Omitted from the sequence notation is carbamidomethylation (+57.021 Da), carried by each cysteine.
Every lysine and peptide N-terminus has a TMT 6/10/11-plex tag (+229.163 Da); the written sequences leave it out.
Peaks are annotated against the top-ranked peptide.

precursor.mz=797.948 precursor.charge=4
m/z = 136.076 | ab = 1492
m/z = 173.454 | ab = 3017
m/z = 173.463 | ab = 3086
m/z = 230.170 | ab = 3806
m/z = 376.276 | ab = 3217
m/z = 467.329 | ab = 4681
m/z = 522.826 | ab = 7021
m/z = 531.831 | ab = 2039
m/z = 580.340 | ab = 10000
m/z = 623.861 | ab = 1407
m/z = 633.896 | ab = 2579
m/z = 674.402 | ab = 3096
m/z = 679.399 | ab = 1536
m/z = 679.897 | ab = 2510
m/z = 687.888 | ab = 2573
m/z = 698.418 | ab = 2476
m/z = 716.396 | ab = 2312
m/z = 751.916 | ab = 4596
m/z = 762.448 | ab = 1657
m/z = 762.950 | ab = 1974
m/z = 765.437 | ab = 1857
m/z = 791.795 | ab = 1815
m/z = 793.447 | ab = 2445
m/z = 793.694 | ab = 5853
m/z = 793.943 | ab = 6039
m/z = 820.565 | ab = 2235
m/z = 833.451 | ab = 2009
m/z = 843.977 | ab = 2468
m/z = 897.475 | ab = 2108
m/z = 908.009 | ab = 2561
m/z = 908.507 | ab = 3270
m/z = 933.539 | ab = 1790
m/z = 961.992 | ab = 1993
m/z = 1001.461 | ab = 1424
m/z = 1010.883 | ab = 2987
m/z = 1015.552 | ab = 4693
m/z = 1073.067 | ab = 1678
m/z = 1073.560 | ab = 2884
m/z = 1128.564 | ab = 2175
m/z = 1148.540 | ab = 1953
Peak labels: 376.276 -> y1, 820.565 -> y3, 467.329 -> y4²⁺, 633.896 -> y7²⁺, 698.418 -> y8²⁺, 762.448 -> y9²⁺, 843.977 -> y10²⁺, 908.009 -> y12²⁺, 1015.552 -> y14²⁺, 1073.067 -> y15²⁺, 522.826 -> b5²⁺, 580.340 -> b6²⁺, 623.861 -> b7²⁺, 687.888 -> b8²⁺, 716.396 -> b9²⁺, 751.916 -> b10²⁺, 833.451 -> b11²⁺, 897.475 -> b12²⁺, 961.992 -> b13²⁺, 1128.564 -> b16²⁺, 793.447 -> prec-H2O⁴⁺, 793.694 -> prec-NH3⁴⁺, 136.076 -> imm. Y, 230.170 -> intact tag, 762.950 -> y9²⁺ M+1, 793.943 -> prec-NH3⁴⁺ M+1, 908.507 -> y12²⁺ M+1, 1073.560 -> y15²⁺ M+1
Ranking:
* KQTIDN(+0.98)SQGAYQEAFDISKK | almost certain, 99%
Mods: deamidation on N6 | Molecular formula: C130[13C]16H234N30[15N]4O44 | Monoisotopic mass: 3187.7536 Da | Share of listed intensity explained: 77% | Backbone bonds with an ion: 12 of 19 | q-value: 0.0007 | Species: Homo sapiens | Precursor neutral mass: 3187.763 Da | Order taken from the database: K1-D5, A14-D16, S18-K19

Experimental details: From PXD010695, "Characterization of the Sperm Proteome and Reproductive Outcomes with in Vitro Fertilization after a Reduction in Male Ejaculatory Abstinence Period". organism=Homo sapiens. Sample conditions: material: sperm from semen; clinical group: normal. The digestion used trypsin. Measured on Orbitrap Fusion (HCD).